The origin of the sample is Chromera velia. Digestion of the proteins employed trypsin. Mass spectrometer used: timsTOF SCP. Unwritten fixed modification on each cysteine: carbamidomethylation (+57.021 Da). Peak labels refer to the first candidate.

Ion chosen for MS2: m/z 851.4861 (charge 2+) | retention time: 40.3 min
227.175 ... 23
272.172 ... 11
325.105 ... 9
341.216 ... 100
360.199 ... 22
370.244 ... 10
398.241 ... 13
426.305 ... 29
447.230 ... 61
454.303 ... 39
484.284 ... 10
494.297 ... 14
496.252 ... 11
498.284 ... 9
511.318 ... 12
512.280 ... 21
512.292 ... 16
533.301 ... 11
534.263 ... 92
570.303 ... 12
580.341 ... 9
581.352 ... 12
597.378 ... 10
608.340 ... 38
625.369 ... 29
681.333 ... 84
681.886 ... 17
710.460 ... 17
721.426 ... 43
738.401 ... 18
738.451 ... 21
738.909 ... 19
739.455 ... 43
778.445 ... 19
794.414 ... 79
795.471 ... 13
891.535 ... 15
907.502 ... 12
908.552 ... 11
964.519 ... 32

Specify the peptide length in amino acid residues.
It contains 16 residues.

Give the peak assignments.
360.199 is y3 +ANR | 447.230 is y4 +S | 534.263 is y5 +S | 681.333 is y6 +F | 794.414 is y7 +L | 907.502 is y8 +L | 964.519 is y9 +G | 738.401 is y14++ | 227.175 is b2 +IL | 341.216 is b3 +N | 454.303 is b4 +L | 511.318 is b5 +G | 625.369 is b6 +N | 738.451 is b7 +L | 795.471 is b8 +G | 908.552 is b9 +L | 494.297 is b5-NH3 | 608.340 is b6-NH3 | 721.426 is b7-NH3 | 778.445 is b8-NH3 | 891.535 is b9-NH3 | 426.305 is a4 | 710.460 is a7 | 398.241 is int LNLG | 738.909 is y14++ 13C

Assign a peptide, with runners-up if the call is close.
1. ILNLGNLGLLFSSANR | near certain, 99%

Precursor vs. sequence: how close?
The m/z should be 851.4860 in theory, so the error is +0.2 ppm.

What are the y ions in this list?
y3, y4, y5, y6, y7, y8, y9 and y14.

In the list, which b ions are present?
b2, b3, b4, b5, b6, b7, b8 and b9.